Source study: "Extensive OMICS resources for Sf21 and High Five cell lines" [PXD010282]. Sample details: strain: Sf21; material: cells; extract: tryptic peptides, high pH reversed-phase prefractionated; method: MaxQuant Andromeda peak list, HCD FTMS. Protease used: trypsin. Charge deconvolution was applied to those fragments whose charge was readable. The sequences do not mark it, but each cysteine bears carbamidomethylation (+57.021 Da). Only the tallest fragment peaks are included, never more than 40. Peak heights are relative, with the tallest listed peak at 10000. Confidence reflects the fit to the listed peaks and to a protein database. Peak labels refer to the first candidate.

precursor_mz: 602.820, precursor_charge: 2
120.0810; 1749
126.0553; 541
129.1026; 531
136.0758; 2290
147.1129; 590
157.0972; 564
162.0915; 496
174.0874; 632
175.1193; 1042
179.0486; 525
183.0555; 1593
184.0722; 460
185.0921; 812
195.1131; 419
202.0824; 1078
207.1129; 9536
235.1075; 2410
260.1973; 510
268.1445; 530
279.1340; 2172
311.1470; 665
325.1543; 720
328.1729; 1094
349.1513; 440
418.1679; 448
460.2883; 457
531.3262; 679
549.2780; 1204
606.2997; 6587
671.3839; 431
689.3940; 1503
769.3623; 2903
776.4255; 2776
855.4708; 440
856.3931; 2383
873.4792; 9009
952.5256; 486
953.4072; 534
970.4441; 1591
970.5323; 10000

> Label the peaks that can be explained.
y10 = 970.5323, a2 = 207.1129, y9 = 873.4792, y8 = 776.4255, b2 = 235.1075, Imm-Y = 136.0758, y7 = 689.3940, y1 = 175.1193, int. PS = 185.0921, y5 = 531.3262, int. PS-CO = 157.0972, y10-H2O = 952.5256, y4 = 460.2883, y9-H2O = 855.4708, y7-H2O = 671.3839, int. PP = 195.1131

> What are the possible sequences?
1. YAPPSSAATALR: 0.99

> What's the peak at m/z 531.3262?
At m/z 531.3262: y5, corresponding to the last 5 residues (ATALR), charge 1+.

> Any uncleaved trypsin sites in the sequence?
None present.

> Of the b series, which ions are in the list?
b2.

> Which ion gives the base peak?
The identity of the m/z 970.5323 peak is y10: the last 10 residues (PPSSAATALR), charge 1+.